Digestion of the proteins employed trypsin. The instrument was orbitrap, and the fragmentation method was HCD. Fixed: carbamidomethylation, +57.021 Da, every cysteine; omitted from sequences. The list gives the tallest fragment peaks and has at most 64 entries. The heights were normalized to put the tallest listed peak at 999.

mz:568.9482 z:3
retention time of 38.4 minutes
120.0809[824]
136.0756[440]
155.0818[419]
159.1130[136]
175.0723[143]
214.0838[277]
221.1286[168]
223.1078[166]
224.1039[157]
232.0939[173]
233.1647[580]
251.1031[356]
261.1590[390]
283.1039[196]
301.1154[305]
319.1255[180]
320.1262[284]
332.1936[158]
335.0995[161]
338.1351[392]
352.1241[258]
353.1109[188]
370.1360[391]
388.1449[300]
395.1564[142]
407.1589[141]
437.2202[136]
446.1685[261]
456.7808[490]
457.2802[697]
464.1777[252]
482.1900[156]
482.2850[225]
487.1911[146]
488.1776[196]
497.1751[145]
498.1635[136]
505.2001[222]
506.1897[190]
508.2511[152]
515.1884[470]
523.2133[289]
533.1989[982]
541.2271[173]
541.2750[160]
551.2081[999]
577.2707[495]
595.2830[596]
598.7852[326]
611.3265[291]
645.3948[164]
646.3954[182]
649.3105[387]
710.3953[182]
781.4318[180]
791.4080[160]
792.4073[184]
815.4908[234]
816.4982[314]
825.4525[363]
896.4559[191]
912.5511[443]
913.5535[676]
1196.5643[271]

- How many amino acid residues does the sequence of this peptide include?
  Its length is 16 residues.

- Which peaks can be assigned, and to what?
  120.0809 imm. F, 233.1647 a2, 261.1590 b2, 649.3105 y13++, 598.7852 y12++, 301.1154 N[Deamidated]GGA internal, 611.3265 y5, 1196.5643 y12, 482.2850 y4, 896.4559 y8, 710.3953 y6, 781.4318 y7, 541.2750 y11++

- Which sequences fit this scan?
  IFFTN[Deamidated]GGADAVEHAVR
Chance of being right: 0.98

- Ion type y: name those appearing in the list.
  y4, y5, y6, y7, y8, y11, y12 and y13.